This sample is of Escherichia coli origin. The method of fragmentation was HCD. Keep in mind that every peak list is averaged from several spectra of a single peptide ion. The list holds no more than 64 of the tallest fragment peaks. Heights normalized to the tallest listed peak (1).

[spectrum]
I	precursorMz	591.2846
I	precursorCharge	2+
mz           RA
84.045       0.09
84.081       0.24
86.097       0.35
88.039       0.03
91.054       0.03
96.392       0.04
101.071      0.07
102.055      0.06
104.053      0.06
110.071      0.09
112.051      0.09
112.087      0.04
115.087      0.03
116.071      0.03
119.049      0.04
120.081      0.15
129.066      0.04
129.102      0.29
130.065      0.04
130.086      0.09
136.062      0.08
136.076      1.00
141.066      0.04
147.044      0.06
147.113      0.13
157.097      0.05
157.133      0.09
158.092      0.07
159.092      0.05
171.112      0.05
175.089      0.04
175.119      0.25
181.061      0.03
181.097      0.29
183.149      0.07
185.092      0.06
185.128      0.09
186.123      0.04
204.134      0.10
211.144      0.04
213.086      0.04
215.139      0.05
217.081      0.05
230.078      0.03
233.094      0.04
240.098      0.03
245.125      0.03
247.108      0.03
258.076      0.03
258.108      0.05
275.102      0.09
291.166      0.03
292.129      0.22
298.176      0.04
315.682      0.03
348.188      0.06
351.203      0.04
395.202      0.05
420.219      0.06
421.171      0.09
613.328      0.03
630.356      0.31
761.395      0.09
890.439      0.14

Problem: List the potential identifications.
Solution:
#1 YQEMPISASR | 99%

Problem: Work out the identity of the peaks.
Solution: 84.045 imm(E-H2O) | 86.097 imm(L/I) | 101.071 imm(Q) | 102.055 imm(E) | 104.053 imm(M) | 112.087 imm(R-NH3) | 136.076 imm(Y) | 158.092 y1-NH3 | 175.119 y1 | 183.149 internal PI-CO | 211.144 internal PI | 240.098 internal QE-H2O | 245.125 y2-NH3 | 258.108 internal QE | 275.102 b2-NH3 | 292.129 b2 | 298.176 internal PIS | 315.682 y6^2 | 420.219 y4 | 421.171 b3 | 613.328 y6-NH3 | 630.356 y6 | 761.395 y7 | 890.439 y8

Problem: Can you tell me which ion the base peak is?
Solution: You are looking at imm(Y) at m/z 136.076, which corresponds to the immonium ion of tyrosine.

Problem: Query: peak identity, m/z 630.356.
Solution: m/z 630.356, ion y6, the last 6 residues (PISASR), charge 1+.